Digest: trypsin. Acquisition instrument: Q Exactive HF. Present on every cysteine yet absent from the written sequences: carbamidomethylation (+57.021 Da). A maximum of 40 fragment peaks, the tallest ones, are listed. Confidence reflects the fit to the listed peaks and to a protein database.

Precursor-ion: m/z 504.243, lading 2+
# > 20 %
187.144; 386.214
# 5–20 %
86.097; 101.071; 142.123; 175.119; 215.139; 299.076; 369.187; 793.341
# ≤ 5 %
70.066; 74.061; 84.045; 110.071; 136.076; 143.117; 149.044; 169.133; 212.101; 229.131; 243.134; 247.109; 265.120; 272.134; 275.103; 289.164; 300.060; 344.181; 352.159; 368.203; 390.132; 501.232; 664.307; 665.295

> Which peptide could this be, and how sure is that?
TIEYDPNR 0.99

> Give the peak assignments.
y1 at 175.119 | y2 at 289.164 | y3 at 386.214 | y4 at 501.232 | y5 at 664.307 | y6 at 793.341 | b2 at 215.139 | b3 at 344.181 | y2-NH3 at 272.134 | y3-H2O at 368.203 | y3-NH3 at 369.187 | a1 at 74.061 | a2 at 187.144 | int PN at 212.101 | int IE at 243.134 | imm. P at 70.066 | imm. E-H2O at 84.045 | imm. L/I at 86.097 | imm. Y at 136.076